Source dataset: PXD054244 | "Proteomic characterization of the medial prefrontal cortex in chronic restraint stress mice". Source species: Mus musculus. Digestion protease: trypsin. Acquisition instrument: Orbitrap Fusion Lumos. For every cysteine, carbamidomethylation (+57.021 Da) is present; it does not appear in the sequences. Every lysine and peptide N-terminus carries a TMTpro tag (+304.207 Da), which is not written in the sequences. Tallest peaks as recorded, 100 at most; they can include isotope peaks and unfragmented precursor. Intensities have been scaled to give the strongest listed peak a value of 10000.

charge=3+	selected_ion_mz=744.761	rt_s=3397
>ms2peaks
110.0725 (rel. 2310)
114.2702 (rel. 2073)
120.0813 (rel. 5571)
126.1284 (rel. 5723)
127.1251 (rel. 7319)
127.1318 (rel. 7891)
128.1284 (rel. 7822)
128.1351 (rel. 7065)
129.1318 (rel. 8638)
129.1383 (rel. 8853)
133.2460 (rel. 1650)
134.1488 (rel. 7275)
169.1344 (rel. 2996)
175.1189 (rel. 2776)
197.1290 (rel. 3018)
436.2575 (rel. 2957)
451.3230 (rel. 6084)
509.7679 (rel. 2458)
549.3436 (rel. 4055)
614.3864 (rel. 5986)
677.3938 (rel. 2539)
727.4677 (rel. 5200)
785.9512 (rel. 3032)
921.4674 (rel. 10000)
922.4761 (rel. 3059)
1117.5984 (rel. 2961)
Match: MLQEDPVLFQLYK
Conf.: 99%
Modified residues: only the fixed ones
Chemical formula: C92[13C]14H168N18[15N]4O27S
Calculated monoisotopic mass: 2231.2521 Da
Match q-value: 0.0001
Source protein: General transcription factor IIH subunit 1 (Gtf2h1, Q9DBA9)
Position in protein: 117-129
Species: Mus musculus
Neutral mass: 2231.261 Da
Order not fixed by the main ion series: E4-D5, P6-V7, L8-Q10
What each peak is: 120.08 Imm-F | 126.13 tag reporter | 127.13 tag reporter | 127.13 tag reporter | 128.13 tag reporter | 128.14 tag reporter | 129.13 tag reporter | 129.14 tag reporter | 134.15 tag reporter | 169.13 internal PV-CO | 197.13 internal PV | 436.26 b1 | 451.32 y1 | 549.34 b2 | 614.39 y2 | 677.39 b3 | 727.47 y3 | 921.47 b5 | 922.48 b5 iso1 | 1117.60 b7